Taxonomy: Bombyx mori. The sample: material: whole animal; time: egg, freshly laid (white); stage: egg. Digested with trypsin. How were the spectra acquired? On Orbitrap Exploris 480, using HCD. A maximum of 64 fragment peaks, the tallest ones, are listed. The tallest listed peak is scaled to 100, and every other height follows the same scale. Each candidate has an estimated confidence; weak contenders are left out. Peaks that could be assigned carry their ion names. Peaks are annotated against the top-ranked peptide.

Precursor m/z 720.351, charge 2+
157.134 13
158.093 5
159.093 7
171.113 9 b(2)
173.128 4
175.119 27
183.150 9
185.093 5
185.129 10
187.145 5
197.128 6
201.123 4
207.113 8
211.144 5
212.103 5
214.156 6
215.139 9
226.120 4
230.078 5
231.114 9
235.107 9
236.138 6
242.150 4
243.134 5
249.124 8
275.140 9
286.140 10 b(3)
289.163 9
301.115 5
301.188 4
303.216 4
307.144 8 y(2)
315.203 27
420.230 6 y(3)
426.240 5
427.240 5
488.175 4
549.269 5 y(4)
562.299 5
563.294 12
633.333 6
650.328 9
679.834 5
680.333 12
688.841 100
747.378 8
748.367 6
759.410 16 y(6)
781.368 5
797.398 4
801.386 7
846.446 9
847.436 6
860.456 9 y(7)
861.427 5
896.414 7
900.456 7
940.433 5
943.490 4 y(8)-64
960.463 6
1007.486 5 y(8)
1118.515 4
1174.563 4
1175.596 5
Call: GIDFM(ox)TPIELC(cam)K (prob. 90%)
Elemental formula: C63H102N14O20S2; Calculated monoisotopic mass: 1438.6836 Da; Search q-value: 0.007; Stretches of unproven order: G1-I2, P7-I8, C11-K12